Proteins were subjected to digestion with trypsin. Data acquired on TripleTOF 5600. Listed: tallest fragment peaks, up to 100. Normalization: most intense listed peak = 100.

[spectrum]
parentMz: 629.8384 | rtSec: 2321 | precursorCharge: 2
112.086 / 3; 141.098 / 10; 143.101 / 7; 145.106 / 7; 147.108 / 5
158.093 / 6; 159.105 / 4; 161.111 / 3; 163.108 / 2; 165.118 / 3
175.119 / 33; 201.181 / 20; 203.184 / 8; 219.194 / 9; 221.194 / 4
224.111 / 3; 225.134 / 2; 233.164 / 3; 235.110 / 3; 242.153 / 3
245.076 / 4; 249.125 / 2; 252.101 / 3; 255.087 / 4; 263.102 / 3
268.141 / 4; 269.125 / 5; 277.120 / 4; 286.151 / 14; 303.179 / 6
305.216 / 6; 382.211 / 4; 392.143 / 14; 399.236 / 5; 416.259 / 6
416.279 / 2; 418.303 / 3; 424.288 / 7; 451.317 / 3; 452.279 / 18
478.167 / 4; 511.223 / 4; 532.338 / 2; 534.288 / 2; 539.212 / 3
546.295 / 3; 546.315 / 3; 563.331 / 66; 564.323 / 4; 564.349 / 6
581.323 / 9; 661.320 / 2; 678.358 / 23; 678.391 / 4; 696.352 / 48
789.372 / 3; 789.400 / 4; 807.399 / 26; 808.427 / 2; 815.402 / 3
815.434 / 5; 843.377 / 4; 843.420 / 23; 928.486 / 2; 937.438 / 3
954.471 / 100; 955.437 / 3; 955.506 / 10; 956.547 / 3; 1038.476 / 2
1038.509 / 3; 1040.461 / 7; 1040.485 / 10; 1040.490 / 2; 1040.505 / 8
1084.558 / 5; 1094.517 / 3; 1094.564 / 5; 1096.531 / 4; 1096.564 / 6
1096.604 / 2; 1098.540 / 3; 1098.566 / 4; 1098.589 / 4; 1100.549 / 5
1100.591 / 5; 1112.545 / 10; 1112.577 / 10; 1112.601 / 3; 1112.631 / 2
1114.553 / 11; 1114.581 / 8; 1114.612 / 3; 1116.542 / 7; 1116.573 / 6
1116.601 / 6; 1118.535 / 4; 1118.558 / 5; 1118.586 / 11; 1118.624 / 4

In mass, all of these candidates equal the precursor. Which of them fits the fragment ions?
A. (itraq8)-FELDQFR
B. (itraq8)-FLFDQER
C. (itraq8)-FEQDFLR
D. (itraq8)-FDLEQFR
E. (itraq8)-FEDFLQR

E, that is, (itraq8)-FEDFLQR.

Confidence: near certain, 99%
Ions assigned:
y_4: 563.331
b_3: 696.352
y_1: 175.119
y_6: 807.399
y_5: 678.358
b_4: 843.420
b_1: 452.279
internal EDF: 392.143
y_2-NH3: 286.151
b_2: 581.323
a_1: 424.288
y_3: 416.259
whole tag: 305.216
y_1-NH3: 158.093
y_2: 303.179
b_6: 1084.558
y_3-NH3: 399.236
y_6-H2O: 789.400
immonium R-NH3: 112.086